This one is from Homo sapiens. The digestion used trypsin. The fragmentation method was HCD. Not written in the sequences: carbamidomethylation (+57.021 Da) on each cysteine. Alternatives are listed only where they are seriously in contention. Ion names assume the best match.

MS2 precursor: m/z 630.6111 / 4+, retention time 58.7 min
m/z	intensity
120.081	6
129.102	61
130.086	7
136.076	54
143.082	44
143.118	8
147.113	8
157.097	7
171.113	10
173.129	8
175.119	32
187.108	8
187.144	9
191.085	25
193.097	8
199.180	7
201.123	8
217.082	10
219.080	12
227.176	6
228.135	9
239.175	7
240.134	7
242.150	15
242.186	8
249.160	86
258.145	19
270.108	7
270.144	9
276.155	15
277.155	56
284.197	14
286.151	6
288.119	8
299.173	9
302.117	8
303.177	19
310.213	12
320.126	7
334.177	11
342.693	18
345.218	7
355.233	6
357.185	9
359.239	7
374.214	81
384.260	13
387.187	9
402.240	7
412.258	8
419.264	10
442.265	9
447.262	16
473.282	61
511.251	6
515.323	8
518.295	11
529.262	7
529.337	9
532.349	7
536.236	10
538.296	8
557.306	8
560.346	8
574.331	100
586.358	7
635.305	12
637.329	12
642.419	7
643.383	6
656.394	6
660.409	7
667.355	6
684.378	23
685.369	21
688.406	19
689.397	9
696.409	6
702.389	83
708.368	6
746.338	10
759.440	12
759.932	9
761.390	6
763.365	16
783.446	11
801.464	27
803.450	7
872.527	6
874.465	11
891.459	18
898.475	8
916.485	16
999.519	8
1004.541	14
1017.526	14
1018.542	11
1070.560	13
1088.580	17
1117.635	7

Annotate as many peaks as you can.
129.102 [y1-H2O+]; 130.086 [y1-NH3+]; 147.113 [y1+]; 191.085 [a2+]; 219.080 [b2+]; 258.145 [y2-H2O+]; 276.155 [y2+]; 302.117 [b3-H2O+]; 320.126 [b3+]; 387.187 [y3-H2O+]; 536.236 [y4+]; 586.358 [b16+++]; 635.305 [y5+]; 696.409 [y18+++]; 746.338 [y6-NH3+]; 759.440 [y13++]; 761.390 [b7+]; 763.365 [y6+]; 874.465 [b8+]; 891.459 [y7+]; 1004.541 [y8+]; 1117.635 [y9+]

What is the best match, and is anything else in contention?
SMTLKEAIKSSLIILKQVMEEK, high, 99%

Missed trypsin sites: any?
The count is 3, after K5, K9 and K16.

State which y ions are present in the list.
y1, y2, y4, y5, y6, y7, y8, y9, y13 and y18.